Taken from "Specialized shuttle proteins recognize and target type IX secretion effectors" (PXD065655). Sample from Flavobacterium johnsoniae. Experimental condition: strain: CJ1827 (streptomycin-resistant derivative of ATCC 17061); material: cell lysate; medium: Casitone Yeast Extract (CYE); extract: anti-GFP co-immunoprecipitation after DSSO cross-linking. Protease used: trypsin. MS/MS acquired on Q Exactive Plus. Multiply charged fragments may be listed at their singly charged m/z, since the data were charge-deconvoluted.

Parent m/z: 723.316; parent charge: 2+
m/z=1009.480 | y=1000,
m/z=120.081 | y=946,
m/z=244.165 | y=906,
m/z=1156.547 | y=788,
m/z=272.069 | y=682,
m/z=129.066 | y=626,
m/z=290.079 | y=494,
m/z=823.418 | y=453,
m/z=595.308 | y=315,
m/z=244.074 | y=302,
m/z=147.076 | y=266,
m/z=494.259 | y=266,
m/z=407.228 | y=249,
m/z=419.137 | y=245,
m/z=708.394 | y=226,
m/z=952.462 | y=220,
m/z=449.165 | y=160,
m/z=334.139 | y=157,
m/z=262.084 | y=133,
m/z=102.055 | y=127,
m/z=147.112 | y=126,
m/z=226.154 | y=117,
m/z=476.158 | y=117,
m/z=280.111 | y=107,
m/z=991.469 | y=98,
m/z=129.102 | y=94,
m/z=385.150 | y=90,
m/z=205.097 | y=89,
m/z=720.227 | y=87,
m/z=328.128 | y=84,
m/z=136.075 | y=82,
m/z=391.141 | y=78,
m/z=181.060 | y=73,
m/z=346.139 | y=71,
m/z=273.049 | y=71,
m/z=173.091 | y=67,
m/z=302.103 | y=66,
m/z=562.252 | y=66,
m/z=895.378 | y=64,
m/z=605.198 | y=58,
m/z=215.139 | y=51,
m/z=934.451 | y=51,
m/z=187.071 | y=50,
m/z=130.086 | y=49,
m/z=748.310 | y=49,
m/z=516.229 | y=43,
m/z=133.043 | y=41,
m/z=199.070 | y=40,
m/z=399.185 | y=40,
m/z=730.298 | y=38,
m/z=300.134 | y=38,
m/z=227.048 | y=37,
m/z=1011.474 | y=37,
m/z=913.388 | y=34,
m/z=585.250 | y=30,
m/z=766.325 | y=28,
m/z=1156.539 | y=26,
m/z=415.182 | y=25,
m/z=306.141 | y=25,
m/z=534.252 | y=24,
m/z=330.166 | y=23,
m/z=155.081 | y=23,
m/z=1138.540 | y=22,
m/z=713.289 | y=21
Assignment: EC(+57.02)FGEDLTSYPK
Confidence: very strong, 99%
Next best: n/a
Modified residues: carbamidomethylation on C2
Matched intensity: 77%
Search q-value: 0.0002
Peaks accounted for:
mz,ion
1009.48,y(9)
120.08,immonium F
244.17,y(2)
1156.55,y(10)
272.07,b(2)-H2O
290.08,b(2)
823.42,y(7)
595.31,y(5)
494.26,y(4)
407.23,y(3)
419.14,b(3)-H2O
708.39,y(6)
952.46,y(8)
449.17,internal-FGED
334.14,internal-FGE
262.08,a(2)
102.06,a(1)
147.11,y(1)
226.15,y(2)-H2O
476.16,b(4)-H2O
991.47,y(9)-H2O
129.10,y(1)-H2O
205.10,internal-FG
720.23,b(6)-H2O
136.08,immonium Y
605.20,b(5)-H2O
215.14,internal-LT
934.45,y(8)-H2O
187.07,internal-GE
130.09,y(1)-NH3
133.04,immonium C(cam)
415.18,internal-GEDL
330.17,internal-DLT
1138.54,y(10)-H2O